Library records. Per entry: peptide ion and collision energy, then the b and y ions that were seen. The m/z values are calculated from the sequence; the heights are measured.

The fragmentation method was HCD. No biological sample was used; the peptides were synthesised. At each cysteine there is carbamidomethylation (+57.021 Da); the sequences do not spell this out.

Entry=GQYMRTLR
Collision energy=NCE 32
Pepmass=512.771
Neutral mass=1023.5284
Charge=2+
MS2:
175.119 999 [y1]
186.087 863 [b2]
850.424 409 [b7]
389.251 272 [y3]
349.151 212 [b3]
737.340 166 [b6]
420.231 136 [y6++]
288.203 106 [y2]
636.292 106 [b5]
839.456 61 [y6]
338.700 45 [y5++]
484.261 45 [y7++]
545.352 30 [y4]
273.180 15 [y4++]
$$$$

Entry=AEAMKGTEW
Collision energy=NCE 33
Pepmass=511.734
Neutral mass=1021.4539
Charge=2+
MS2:
822.381 999 [y7]
201.087 969 [b2]
205.097 539 [y1]
620.304 460 [y5]
272.124 310 [b3]
751.344 290 [y6]
818.371 170 [b8]
689.329 90 [b7]
951.424 70 [y8]
588.281 60 [b6]
403.165 50 [b4]
334.140 40 [y2]
492.209 30 [y4]
531.260 30 [b5]
$$$$

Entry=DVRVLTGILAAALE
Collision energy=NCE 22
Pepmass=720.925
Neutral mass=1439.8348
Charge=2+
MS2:
590.856 999 [b12++]
555.338 949 [b11++]
519.819 430 [b10++]
261.145 330 [y2]
1180.705 210 [b12]
647.398 140 [b13++]
332.182 100 [y3]
484.300 100 [b9++]
1109.668 90 [b11]
854.509 80 [b8]
403.219 70 [y4]
1038.631 70 [b10]
148.060 60 [y1]
587.340 60 [y6]
967.594 60 [b9]
474.256 50 [y5]
583.356 30 [b5]
427.758 20 [b8++]
684.404 20 [b6]
371.204 10 [b3]
$$$$

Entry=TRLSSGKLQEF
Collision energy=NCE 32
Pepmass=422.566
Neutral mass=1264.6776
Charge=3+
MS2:
166.086 999 [y1]
602.326 440 [b6]
258.156 260 [b2]
458.272 220 [b4]
730.421 210 [b7]
371.240 180 [b3]
186.124 80 [b3++]
545.304 70 [b5]
486.285 60 [b9++]
550.807 40 [b10++]
229.640 30 [b4++]
273.156 30 [b5++]
365.714 20 [b7++]
$$$$

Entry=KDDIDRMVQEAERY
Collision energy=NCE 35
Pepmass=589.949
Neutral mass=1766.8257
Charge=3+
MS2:
820.373 999 [y13++]
762.859 400 [y12++]
705.346 290 [y11++]
591.290 180 [y9++]
648.804 100 [y10++]
182.081 90 [y1]
538.262 90 [y4]
795.363 90 [y6]
667.305 70 [y5]
338.182 60 [y2]
244.129 30 [b2]
894.432 30 [y7]
359.156 20 [b3]
372.188 20 [b6++]
615.793 20 [b10++]
1025.472 20 [y8]
467.225 10 [y3]
487.242 10 [b8++]
513.240 10 [y8++]
$$$$